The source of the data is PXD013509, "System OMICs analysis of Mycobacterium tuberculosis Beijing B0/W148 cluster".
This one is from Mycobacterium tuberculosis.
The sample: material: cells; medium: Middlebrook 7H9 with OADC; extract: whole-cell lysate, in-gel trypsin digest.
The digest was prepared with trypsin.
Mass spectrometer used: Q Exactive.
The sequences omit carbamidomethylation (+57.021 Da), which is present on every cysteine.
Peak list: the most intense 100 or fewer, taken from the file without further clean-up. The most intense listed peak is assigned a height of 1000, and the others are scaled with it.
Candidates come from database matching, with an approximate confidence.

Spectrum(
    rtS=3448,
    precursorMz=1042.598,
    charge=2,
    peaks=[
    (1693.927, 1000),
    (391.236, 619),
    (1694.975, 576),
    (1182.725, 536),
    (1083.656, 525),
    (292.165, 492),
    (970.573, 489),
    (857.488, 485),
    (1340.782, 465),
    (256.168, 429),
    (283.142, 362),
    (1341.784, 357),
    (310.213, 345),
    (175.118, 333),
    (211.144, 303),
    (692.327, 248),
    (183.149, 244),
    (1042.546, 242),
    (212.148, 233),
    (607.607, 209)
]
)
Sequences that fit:
- YKVPANASAVILNPTLVASR (90%)
Elemental formula: C94H158N26O27; Calculated monoisotopic mass: 2083.1790 Da; Explained intensity: 55%; Bond coverage: 8 of 19; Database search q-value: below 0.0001; Observed mass: 2083.181 Da; Residues whose order the peaks leave open: Y1-K2, P4-A7, S8-A9, N13-S19
Peak assignments: 391.236 b3, 1182.725 y11, 1083.656 y10, 292.165 b2, 970.573 y9, 857.488 y8, 1340.782 y13, 283.142 int PAN, 1341.784 y13 isotope, 175.118 y1